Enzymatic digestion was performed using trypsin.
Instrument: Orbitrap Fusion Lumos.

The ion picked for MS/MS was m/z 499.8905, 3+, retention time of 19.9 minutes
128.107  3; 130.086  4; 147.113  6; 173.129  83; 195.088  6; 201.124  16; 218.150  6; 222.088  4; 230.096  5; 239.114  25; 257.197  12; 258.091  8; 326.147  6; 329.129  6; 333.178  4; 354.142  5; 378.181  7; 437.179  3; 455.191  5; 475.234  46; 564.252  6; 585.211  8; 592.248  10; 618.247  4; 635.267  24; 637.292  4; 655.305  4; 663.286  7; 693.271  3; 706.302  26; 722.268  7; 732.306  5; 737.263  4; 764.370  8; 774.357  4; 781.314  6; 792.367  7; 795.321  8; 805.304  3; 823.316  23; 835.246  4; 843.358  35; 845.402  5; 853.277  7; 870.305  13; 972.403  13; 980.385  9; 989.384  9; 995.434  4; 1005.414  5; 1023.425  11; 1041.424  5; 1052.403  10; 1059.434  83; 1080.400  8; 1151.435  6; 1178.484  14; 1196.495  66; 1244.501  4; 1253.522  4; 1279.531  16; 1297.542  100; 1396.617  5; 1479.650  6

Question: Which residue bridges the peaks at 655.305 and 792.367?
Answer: With a residue mass of 137.059, histidine (H) matches the gap of 137.062.

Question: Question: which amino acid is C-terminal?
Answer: K, lysine.

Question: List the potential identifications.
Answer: TVTHSQ(deam)HAC(cam)PC(cam)AK
Match confidence: 99%

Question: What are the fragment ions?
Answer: 1297.542 y11, 1059.434 y9, 173.129 a2, 1196.495 y10, 475.234 y4, 843.358 y7, 706.302 y6, 239.114 internal TH, 635.267 y5, 201.124 b2, 1279.531 y11-H2O, 1178.484 y10-H2O, 972.403 y8, 1023.425 b9, 764.370 a7, 258.091 internal C(cam)P, 792.367 b7, 378.181 y3, 147.113 y1, 218.150 y2, 326.147 internal THS, 329.129 internal AC(cam)P, 354.142 internal HSQ(deam), 1396.617 y12, 455.191 internal THSQ(deam), 230.096 internal C(cam)P-CO, 1005.414 b9-H2O, 1041.424 y9-H2O, 130.086 y1-NH3, 655.305 b6, 995.434 a9, 637.292 b6-H2O, 774.357 b7-H2O

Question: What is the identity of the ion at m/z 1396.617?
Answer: m/z 1396.617 represents y12, namely the last 12 residues (VTHSQHACPCAK), charge 1+.

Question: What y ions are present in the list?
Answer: y1, y2, y3, y4, y5, y6, y7, y8, y9, y10, y11 and y12.

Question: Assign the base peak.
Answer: At m/z 1297.542: y11, corresponding to the last 11 residues (THSQHACPCAK), charge 1+.